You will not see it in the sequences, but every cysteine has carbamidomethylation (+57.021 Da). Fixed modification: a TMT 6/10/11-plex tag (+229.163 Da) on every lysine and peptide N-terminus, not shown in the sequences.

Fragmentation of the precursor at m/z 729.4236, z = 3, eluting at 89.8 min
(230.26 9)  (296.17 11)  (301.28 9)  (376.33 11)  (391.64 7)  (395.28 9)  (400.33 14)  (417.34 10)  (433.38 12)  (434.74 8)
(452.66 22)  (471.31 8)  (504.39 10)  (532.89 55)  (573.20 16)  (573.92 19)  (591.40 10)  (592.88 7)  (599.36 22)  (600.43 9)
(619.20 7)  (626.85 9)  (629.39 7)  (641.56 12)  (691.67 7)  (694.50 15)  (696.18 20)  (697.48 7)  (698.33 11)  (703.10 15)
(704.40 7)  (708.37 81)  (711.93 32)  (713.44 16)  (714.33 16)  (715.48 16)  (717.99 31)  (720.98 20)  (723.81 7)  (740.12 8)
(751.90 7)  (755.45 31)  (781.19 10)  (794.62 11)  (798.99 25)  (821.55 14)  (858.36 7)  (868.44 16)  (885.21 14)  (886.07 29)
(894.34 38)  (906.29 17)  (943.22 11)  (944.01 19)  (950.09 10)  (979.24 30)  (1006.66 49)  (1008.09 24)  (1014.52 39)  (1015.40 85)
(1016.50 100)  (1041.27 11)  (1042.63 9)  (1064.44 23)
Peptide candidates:
1) AVAQLSLELEKEQNR (99%)
Molecular formula: C89[13C]8H166N24[15N]2O30
Precursor error: +0.8 ppm
Cleavages seen: 6 of 14
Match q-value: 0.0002
Organism: Homo sapiens
Stretches of unproven order: L5-E12, Q13-N14
What each peak is: [(417.34, "y3"), (794.62, "y11^2"), (858.36, "y12^2"), (894.34, "y13^2"), (944.01, "y14^2"), (301.28, "b1"), (400.33, "b2"), (471.31, "b3"), (599.36, "b4"), (1006.66, "b14^2"), (694.50, "y9^2 or b5-H2O"), (723.81, "parent-H2O^3"), (600.43, "b4 isotope")]

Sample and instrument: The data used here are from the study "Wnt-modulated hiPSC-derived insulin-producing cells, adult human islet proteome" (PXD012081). This sample is of Homo sapiens origin. Conditions of this sample: run type: fraction series; material: hiPSC-derived pancreatic endocrine cells and adult pancreatic islets (mixed in TMT pool); extract: basic pH reversed-phase peptide fraction. Protease for the digest: trypsin. Precursors were fragmented using CID; instrument: Orbitrap Fusion. Expect fragment mass errors of up to 0.5 m/z.